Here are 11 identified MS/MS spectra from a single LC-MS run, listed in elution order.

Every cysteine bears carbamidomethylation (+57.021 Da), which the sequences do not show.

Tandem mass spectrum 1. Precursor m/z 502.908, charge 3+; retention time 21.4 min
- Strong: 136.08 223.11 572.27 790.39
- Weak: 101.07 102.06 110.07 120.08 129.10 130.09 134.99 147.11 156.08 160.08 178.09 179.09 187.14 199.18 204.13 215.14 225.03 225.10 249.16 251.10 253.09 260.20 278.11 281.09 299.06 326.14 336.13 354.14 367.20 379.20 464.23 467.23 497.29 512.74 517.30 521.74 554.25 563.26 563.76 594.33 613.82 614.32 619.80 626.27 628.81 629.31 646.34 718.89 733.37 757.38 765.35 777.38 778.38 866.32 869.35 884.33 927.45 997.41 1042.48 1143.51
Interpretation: SYITN(deam)HGSEEQIK (prob. 0.99)
Protein: Long-chain specific acyl-CoA dehydrogenase, mitochondrial (ACADL, P28330) | Observed mass: 1505.702 Da
Annotation:
mz,ion
147.11,y1
260.20,y2
517.30,y4
646.34,y5
733.37,y6
790.39,y7
927.45,y8
464.23,y8(2+)
1042.48,y9
521.74,y9(2+)
1143.51,y10
572.27,y10(2+)
628.81,y11(2+)
251.10,b2
129.10,y1-18
130.09,y1-17
629.31,y5-17
512.74,y9-18(2+)
563.26,y10-18(2+)
619.80,y11-18(2+)
223.11,a2
187.14,int IT-28
215.14,int IT
225.10,int N(deam)H-28
253.09,int N(deam)H
336.13,int TN(deam)H-18
354.14,int TN(deam)H
467.23,int ITN(deam)H
101.07,Imm-Q
102.06,Imm-E
110.07,Imm-H
136.08,Imm-Y
563.76,y10-18(2+) M+1

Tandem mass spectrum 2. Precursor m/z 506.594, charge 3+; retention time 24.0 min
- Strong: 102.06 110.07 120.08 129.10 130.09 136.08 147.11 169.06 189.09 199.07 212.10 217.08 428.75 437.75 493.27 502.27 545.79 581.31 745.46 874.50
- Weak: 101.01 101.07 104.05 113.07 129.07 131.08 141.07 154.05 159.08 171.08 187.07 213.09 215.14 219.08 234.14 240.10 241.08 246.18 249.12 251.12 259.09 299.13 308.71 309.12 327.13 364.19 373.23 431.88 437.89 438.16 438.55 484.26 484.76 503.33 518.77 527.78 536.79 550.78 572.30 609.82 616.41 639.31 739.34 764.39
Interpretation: (ac)-KEGASEEEIRLSK (prob. 0.85); alternatively other (prob. 0.15)
Protein: Liver carboxylesterase 1 (CES1, P23141) | Observed mass: 1516.760 Da
Annotation:
mz,ion
147.11,y1
234.14,y2
503.33,y4
616.41,y5
308.71,y5(2+)
745.46,y6
373.23,y6(2+)
874.50,y7
437.75,y7(2+)
502.27,y8(2+)
545.79,y9(2+)
581.31,y10(2+)
609.82,y11(2+)
129.10,y1-18
130.09,y1-17
428.75,y7-18(2+)
493.27,y8-18(2+)
536.79,y9-18(2+)
572.30,y10-18(2+)
249.12,b5-18(2+)
101.07,int GA-28
129.07,int GA
131.08,int AS-28
141.07,int AS-18
159.08,int AS
169.06,int EG-18
187.07,int EG
189.09,int SE-28
199.07,int SE-18
217.08,int SE
241.08,int EE-18
259.09,int EE
102.06,Imm-E

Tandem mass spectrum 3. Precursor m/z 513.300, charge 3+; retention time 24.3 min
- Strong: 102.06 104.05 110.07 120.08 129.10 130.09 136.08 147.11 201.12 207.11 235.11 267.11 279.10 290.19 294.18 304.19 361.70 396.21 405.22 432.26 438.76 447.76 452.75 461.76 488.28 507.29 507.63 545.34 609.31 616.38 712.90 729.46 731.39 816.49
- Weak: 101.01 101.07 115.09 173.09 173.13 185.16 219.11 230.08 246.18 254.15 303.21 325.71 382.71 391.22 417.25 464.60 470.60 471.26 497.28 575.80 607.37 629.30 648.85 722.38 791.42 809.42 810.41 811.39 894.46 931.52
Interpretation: ISRLHDSLAIERK (prob. 0.99)
Protein: Signal peptidase complex subunit 2 (SPCS2, Q15005) | Observed mass: 1536.878 Da
Annotation:
mz,ion
147.11,y1
303.21,y2
432.26,y3
545.34,y4
616.38,y5
729.46,y6
816.49,y7
931.52,y8
712.90,y12(2+)
201.12,b2
607.37,b5
304.19,b5(2+)
722.38,b6
361.70,b6(2+)
809.42,b7
405.22,b7(2+)
461.76,b8(2+)
497.28,b9(2+)
129.10,y1-18
130.09,y1-17
791.42,b7-18
396.21,b7-18(2+)
452.75,b8-18(2+)
488.28,b9-18(2+)
173.13,a2
507.29,precursor-18(3+)
507.63,precursor-17(3+)
102.06,Imm-E
110.07,Imm-H

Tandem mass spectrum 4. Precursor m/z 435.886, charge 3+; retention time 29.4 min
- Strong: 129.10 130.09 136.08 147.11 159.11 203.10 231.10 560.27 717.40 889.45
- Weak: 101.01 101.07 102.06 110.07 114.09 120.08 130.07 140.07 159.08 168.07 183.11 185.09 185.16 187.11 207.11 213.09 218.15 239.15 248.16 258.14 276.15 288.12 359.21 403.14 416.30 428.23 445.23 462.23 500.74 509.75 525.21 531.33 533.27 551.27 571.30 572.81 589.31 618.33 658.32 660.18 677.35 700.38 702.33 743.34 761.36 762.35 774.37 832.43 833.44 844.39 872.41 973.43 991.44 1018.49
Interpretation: SVTEGDVRWEK (prob. 0.99)
Protein: Dihydrolipoyllysine-residue succinyltransferase component of 2-oxoglutarate dehydrogenase complex, mitochondrial (DLST, P36957) | Observed mass: 1304.636 Da
Annotation:
mz,ion
147.11,y1
276.15,y2
462.23,y3
618.33,y4
717.40,y5
359.21,y5(2+)
832.43,y6
889.45,y7
445.23,y7(2+)
1018.49,y8
509.75,y8(2+)
560.27,y9(2+)
187.11,b2
129.10,y1-18
130.09,y1-17
258.14,y2-18
700.38,y5-17
500.74,y8-18(2+)
551.27,y9-18(2+)
159.11,a2
203.10,int TE-28
213.09,int TE-18
231.10,int TE
288.12,int TEG
403.14,int TEGD
428.23,int GDVR
571.30,int VRWE
102.06,Imm-E

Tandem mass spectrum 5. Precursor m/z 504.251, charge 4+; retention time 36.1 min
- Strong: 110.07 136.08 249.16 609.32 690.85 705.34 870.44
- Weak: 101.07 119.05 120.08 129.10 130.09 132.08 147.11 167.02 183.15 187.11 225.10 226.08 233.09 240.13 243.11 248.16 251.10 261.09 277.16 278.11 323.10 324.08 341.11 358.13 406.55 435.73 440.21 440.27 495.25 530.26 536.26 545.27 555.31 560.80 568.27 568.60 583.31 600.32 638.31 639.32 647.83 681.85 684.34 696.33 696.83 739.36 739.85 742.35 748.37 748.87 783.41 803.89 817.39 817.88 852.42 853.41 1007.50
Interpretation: LYNQDYPIHSVEDRHK (prob. 0.99)
Protein: Glycine amidinotransferase, mitochondrial (GATM, P50440) | Observed mass: 2012.975 Da
Annotation:
mz,ion
147.11,y1
440.27,y3
555.31,y4
684.34,y5
783.41,y6
870.44,y7
435.73,y7(2+)
560.80,y9(2+)
609.32,y10(2+)
406.55,y10(3+)
690.85,y11(2+)
748.37,y12(2+)
277.16,b2
129.10,y1-18
130.09,y1-17
853.41,y7-17
495.25,y8-18(2+)
600.32,y10-18(2+)
681.85,y11-18(2+)
739.36,y12-18(2+)
739.85,y12-17(2+)
803.89,y13-17(2+)
249.16,a2
1007.50,precursor(2+)
187.11,int SV
225.10,int HS
243.11,int NQ
278.11,int YN
358.13,int NQD
101.07,Imm-Q
110.07,Imm-H
136.08,Imm-Y
748.87,y12(2+) M+1

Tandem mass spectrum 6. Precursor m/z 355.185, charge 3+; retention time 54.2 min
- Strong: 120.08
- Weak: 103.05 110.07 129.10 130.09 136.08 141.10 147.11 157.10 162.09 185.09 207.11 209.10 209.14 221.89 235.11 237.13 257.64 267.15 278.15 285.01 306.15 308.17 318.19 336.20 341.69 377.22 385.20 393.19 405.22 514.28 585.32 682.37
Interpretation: FFSPAHVMK (prob. 0.99)
Protein: Peroxisomal bifunctional enzyme (EHHADH, Q08426) | Observed mass: 1062.533 Da
Annotation:
mz,ion
147.11,y1
278.15,y2
377.22,y3
514.28,y4
257.64,y4(2+)
585.32,y5
682.37,y6
341.69,y6(2+)
385.20,y7(2+)
129.10,y1-18
130.09,y1-17
267.15,a2
157.10,int SP-28
185.09,int SP
207.11,int FS-28
209.10,int AH
209.14,int HV-28
235.11,int FS
237.13,int HV
306.15,int PAH
308.17,int AHV
405.22,int PAHV
110.07,Imm-H
120.08,Imm-F

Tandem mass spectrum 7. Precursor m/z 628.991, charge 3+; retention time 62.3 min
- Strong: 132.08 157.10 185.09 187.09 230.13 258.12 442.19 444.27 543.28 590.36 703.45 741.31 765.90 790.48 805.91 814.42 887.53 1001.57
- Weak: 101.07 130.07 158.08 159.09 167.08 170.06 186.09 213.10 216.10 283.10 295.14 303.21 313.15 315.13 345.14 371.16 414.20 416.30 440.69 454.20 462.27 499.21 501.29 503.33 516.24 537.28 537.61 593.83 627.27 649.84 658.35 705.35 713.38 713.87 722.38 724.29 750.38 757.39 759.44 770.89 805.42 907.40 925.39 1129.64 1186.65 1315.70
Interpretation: AWPSQEGQNPSLSSIRK (prob. 0.99)
Protein: Carbamoyl-phosphate synthase [ammonia], mitochondrial (CPS1, P31327) | Observed mass: 1883.951 Da
Annotation:
mz,ion
303.21,y2
416.30,y3
503.33,y4
590.36,y5
703.45,y6
790.48,y7
887.53,y8
444.27,y8(2+)
1001.57,y9
501.29,y9(2+)
1129.64,y10
1186.65,y11
593.83,y11(2+)
1315.70,y12
658.35,y12(2+)
722.38,y13(2+)
765.90,y14(2+)
814.42,y15(2+)
543.28,y15(3+)
258.12,b2
649.84,y12-17(2+)
713.38,y13-18(2+)
713.87,y13-17(2+)
757.39,y14-17(2+)
805.42,y15-18(2+)
805.91,y15-17(2+)
230.13,a2
157.10,int PS-28
167.08,int PS-18
185.09,int PS
186.09,int GQ
216.10,int SQ
295.14,int PSQ-18
313.15,int PSQ
315.13,int QEG
345.14,int SQE
442.19,int PSQE
499.21,int PSQEG
627.27,int PSQEGQ
101.07,Imm-Q
159.09,Imm-W

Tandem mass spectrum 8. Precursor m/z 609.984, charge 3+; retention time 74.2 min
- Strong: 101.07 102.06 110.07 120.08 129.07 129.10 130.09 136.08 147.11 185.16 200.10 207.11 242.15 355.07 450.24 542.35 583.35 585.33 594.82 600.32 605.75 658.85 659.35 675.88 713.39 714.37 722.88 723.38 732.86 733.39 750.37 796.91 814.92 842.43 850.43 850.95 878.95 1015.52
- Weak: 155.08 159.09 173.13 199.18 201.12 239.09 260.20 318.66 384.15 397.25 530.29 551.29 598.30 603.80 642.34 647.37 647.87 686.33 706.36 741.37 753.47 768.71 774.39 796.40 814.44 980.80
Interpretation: AGAYDGPRTADGIVSHLK (prob. 0.99)
Protein: Protein disulfide-isomerase A3 (PDIA3, P30101) | Observed mass: 1826.930 Da
Annotation:
mz,ion
147.11,y1
260.20,y2
397.25,y3
583.35,y5
753.47,y7
647.37,y12(2+)
675.88,y13(2+)
733.39,y14(2+)
814.92,y15(2+)
850.43,y16(2+)
878.95,y17(2+)
129.07,b2
200.10,b3
129.10,y1-18
130.09,y1-17
101.07,a2
598.30,int PRTADG
110.07,Imm-H
136.08,Imm-Y
647.87,y12(2+) M+1

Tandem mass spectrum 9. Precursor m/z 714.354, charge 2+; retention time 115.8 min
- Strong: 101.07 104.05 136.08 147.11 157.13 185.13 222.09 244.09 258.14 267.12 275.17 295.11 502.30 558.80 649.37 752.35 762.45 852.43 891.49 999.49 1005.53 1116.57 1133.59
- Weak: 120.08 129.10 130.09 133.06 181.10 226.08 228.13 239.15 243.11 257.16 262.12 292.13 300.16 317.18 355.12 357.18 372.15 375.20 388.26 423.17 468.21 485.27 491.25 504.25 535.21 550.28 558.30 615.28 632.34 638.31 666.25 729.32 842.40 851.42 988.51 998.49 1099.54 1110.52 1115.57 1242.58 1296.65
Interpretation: MYQNELFNLQK (prob. 0.99)
Protein: Ras GTPase-activating-like protein IQGAP2 (IQGAP2, Q13576) | Observed mass: 1426.693 Da
Annotation:
mz,ion
147.11,y1
275.17,y2
388.26,y3
502.30,y4
649.37,y5
762.45,y6
891.49,y7
1005.53,y8
1133.59,y9
1296.65,y10
295.11,b2
423.17,b3
666.25,b5
129.10,y1-18
130.09,y1-17
257.16,y2-18
258.14,y2-17
485.27,y4-17
632.34,y5-17
988.51,y8-17
1116.57,y9-17
558.30,y9-18(2+)
267.12,a2
226.08,int NE-18
228.13,int NL
243.11,int QN
244.09,int NE
262.12,int FN
292.13,int YQ
357.18,int NEL
372.15,int QNE
375.20,int LFN
504.25,int NELF
535.21,int YQNE
101.07,Imm-Q
104.05,Imm-M
120.08,Imm-F
136.08,Imm-Y
558.80,y9-18(2+) M+1

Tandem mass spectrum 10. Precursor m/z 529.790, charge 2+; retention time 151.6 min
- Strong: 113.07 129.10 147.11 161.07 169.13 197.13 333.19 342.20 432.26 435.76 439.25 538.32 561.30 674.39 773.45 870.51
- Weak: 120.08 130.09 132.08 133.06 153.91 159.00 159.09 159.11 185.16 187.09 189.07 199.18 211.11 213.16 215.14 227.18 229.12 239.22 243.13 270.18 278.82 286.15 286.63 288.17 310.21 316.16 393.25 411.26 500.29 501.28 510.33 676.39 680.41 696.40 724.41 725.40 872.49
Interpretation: GMPVLEVWK (prob. 0.99)
Protein: NAD(P) transhydrogenase, mitochondrial (NNT, Q13423) | Observed mass: 1057.565 Da
Annotation:
mz,ion
147.11,y1
333.19,y2
432.26,y3
561.30,y4
674.39,y5
773.45,y6
870.51,y7
435.76,y7(2+)
501.28,y8(2+)
189.07,b2
129.10,y1-18
130.09,y1-17
316.16,y2-17
161.07,a2
169.13,int PV-28
185.16,int VL-28
197.13,int PV
211.11,int EV-18
213.16,int VL
215.14,int LE-28
229.12,int EV
243.13,int LE
286.15,int VW
310.21,int PVL
342.20,int VLE
439.25,int PVLE
538.32,int PVLEV
724.41,int PVLEVW
159.09,Imm-W

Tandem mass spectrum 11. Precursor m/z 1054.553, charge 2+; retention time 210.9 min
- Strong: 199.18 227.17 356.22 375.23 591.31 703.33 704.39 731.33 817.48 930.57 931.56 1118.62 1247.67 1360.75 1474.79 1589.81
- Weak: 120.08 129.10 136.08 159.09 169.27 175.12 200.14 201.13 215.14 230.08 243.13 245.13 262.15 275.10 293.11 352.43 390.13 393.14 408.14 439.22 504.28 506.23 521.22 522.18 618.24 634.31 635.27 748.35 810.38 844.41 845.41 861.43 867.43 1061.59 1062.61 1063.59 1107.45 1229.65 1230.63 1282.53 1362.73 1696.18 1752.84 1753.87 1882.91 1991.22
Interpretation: LLEYN(deam)NIEGMILLSELSR (prob. 0.99)
Protein: Eukaryotic translation initiation factor 2 subunit 1 (EIF2S1, P05198) | Observed mass: 2107.091 Da
Annotation:
mz,ion
175.12,y1
262.15,y2
375.23,y3
504.28,y4
591.31,y5
704.39,y6
817.48,y7
930.57,y8
1061.59,y9
1118.62,y10
1247.67,y11
1360.75,y12
1474.79,y13
1589.81,y14
227.17,b2
356.22,b3
634.31,b5
748.35,b6
861.43,b7
245.13,y2-17
1229.65,y11-18
1230.63,y11-17
731.33,b6-17
844.41,b7-17
199.18,a2
201.13,int LS
215.14,int LE-28
230.08,int N(deam)N
243.13,int LE
275.10,int EY-18
293.11,int EY
393.14,int YN(deam)N
506.23,int YN(deam)NI
521.22,int LEYN(deam)
522.18,int EYN(deam)N
136.08,Imm-Y

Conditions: The origin of the sample is Homo sapiens. Experimental condition: method: Q Exactive, LC-MS/MS. Fragmentation by HCD.